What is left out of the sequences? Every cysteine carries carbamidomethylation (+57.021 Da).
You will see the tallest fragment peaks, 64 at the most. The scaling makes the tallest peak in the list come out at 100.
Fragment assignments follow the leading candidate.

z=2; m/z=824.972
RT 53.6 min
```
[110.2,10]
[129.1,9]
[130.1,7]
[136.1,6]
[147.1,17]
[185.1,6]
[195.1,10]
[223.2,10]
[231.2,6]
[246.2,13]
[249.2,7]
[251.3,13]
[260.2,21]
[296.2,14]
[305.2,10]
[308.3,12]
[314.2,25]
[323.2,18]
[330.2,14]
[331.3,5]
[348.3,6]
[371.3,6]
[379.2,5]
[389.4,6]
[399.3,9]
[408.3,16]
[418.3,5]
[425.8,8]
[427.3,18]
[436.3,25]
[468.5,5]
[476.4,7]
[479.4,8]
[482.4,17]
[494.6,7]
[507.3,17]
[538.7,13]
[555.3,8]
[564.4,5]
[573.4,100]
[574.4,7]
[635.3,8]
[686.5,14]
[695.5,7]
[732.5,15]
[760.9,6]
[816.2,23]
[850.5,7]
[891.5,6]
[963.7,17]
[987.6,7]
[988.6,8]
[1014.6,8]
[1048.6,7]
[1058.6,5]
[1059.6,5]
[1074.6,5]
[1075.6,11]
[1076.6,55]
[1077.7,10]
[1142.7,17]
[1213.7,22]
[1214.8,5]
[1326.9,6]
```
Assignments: 147.1: y1, 260.2: y2, 389.4: y3, 476.4: y4, 573.4: y5, 686.5: y6, 1014.6: y9, 1142.7: y11, 1213.7: y12, 1326.9: y13, 732.5: y14^2, 760.9: y15^2, 323.2: b3, 436.3: b4, 507.3: b5, 564.4: b6, 635.3: b7, 850.5: b9, 425.8: b9^2, 963.7: b10, 482.4: b10^2, 1076.6: b11, 695.5: b14^2, 129.1: y1-H2O, 371.3: y3-H2O, 555.3: y5-H2O, 305.2: b3-H2O, 418.3: b4-H2O, 1058.6: b11-H2O, 408.3: a4, 479.4: a5, 1048.6: a11, 816.2: p-H2O^2, 110.2: immonium H, 574.4: y5+i, 1077.7: b11+i, 1214.8: y12+i
Peptide call: KGHIAGATNLLPSEIK, almost certain, 99%
Monoisotopic mass: 1647.9308 Da
Explained intensity: 69%
Cleavages seen: 14 of 15
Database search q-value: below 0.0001
Neutral mass: 1647.929 Da
Residues whose order the peaks leave open: T8-N9

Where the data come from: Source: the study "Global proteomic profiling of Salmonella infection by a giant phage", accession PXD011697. Sample organism: Salmonella phage SPN3US. The sample: material: cells; medium: M9CA medium with glucose. Proteins were subjected to digestion with trypsin. Acquired on Orbitrap Fusion Lumos. The fragment scans are low resolution (about ±0.5 m/z).